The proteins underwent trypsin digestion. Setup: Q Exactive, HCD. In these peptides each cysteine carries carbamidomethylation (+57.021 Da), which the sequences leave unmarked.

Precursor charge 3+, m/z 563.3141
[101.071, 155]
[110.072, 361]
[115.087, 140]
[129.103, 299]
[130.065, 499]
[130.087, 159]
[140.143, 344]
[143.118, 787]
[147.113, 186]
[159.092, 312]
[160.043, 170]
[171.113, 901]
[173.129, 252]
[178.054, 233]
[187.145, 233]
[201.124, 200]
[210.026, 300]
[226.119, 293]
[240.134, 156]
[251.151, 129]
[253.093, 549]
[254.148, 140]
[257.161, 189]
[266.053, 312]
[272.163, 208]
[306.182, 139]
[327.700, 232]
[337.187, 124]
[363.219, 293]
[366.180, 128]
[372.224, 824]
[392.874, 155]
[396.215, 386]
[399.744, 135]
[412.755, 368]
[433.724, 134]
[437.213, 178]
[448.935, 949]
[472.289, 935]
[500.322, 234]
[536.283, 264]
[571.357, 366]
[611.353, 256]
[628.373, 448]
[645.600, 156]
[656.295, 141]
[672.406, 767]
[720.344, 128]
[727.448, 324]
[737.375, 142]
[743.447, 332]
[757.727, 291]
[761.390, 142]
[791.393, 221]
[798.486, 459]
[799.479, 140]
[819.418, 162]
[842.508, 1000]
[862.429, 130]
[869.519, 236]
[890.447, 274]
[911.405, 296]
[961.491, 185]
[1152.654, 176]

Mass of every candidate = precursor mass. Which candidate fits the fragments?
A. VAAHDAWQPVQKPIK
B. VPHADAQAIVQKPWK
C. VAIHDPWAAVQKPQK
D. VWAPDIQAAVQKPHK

C; VAIHDPWAAVQKPQK. Per candidate, the matched b and y ions number 2 for A, 1 for B, 14 for C and 1 for D.

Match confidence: 0.99
Matched peaks: imm Q at 101.07; imm H at 110.07; y1-H2O at 129.10; y1-NH3 at 130.09; a2 at 143.12; y1 at 147.11; imm W at 159.09; b2 at 171.11; y2-H2O at 257.16; y5-NH3++ at 306.18; internal IHD at 366.18; y3 at 372.22; y7++ at 399.74; internal AIHD at 437.21; y4 at 500.32; b5 at 536.28; y5-NH3 at 611.35; y5 at 628.37; y6 at 727.45; y7 at 798.49; b7 at 819.42; y8 at 869.52; b8 at 890.45; b9 at 961.49; y10 at 1152.65